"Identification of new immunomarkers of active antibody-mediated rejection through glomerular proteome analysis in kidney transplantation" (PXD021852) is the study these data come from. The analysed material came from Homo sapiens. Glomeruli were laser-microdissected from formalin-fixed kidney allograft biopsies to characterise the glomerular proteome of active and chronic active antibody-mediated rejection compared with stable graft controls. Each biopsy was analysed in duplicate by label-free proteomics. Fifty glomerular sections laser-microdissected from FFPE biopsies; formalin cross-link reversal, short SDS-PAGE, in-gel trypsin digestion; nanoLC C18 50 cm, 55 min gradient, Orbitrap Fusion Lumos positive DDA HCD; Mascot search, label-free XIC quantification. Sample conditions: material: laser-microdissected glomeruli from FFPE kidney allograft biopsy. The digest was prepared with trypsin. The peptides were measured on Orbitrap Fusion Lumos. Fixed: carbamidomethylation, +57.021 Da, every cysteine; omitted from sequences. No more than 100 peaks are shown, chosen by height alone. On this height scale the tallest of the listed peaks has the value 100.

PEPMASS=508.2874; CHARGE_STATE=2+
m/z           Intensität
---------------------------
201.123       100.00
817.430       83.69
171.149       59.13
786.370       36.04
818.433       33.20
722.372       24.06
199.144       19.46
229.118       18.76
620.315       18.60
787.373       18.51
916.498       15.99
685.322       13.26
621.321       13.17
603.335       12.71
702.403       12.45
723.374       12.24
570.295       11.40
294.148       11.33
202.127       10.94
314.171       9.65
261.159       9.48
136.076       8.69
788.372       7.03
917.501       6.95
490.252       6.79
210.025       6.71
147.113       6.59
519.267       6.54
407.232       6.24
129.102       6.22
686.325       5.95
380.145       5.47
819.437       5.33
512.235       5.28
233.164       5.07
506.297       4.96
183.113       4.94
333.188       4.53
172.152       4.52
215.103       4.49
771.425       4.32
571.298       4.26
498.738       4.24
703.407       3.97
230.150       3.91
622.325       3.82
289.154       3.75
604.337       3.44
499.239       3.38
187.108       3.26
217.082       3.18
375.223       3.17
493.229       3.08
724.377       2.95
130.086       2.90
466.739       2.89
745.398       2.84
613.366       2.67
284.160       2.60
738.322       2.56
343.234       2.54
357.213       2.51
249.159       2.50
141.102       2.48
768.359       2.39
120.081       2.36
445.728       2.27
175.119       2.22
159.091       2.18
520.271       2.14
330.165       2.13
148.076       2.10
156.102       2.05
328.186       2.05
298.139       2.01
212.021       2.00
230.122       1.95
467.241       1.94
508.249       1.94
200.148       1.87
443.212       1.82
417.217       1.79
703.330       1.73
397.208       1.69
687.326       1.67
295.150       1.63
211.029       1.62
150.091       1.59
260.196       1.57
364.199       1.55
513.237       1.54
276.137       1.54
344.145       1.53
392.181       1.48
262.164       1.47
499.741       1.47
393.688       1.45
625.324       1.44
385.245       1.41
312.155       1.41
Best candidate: VVDVLDS(+27.99)IK [good, 90%]
Molecular formula: C45H78N10O16; Calculated monoisotopic mass: 1014.5597 Da; Matched intensity: 39%; Bonds covered: 8 of 8; Taxon: Homo sapiens; Observed mass: 1014.560 Da; Stretches of unproven order: none
Peak assignments:
mz,ion
817.430,y7
171.149,a2
818.433,y7 M+1
199.144,b2
916.498,y8
603.335,y5
702.403,y6
314.171,b3
917.501,y8 M+1
490.252,y4
147.113,y1
129.102,y1-H2O
819.437,y7 M+2
172.152,a2 M+1
703.407,y6 M+1
604.337,y5 M+1
375.223,y3
130.086,y1-NH3
357.213,y3-H2O
328.186,DVL internal
200.148,b2 M+1
443.212,DVLD internal
260.196,y2
344.145,LDS(+27.99) internal